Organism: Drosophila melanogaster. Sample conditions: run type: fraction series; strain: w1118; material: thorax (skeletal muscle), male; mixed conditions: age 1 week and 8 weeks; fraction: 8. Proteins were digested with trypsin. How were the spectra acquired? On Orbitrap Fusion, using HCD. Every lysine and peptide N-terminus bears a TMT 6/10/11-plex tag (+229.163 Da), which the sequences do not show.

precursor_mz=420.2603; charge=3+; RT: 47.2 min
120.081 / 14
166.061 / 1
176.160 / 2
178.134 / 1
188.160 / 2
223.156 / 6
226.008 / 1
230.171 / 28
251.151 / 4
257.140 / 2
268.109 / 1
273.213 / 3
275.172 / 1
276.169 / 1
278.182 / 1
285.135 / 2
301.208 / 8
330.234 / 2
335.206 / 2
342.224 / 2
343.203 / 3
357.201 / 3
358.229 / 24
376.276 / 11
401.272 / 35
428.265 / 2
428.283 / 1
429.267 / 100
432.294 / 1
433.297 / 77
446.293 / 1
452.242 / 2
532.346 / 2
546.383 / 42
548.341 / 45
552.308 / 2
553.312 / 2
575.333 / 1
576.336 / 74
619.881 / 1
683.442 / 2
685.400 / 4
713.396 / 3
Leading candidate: AGAFHLGK - 99%
Modifications: only the fixed ones
Formula: C53[13C]8H97N13[15N]2O13
Calculated mass: 1257.7599 Da
Mass error: -0.7 ppm
Measured neutral mass: 1257.759 Da
Residues whose order the peaks leave open: none
What each peak is:
120.081,imm. F
223.156,internal HL-CO
230.171,whole tag
251.151,internal HL
257.140,internal FH-CO
273.213,a1+
285.135,internal FH
301.208,b1+
330.234,a2+
342.224,y4++
357.201,b5++
358.229,b2+
376.276,y1+
401.272,a3+
429.267,b3+
433.297,y2+
546.383,y3+
548.341,a4+
576.336,b4+
683.442,y4+
685.400,a5+
713.396,b5+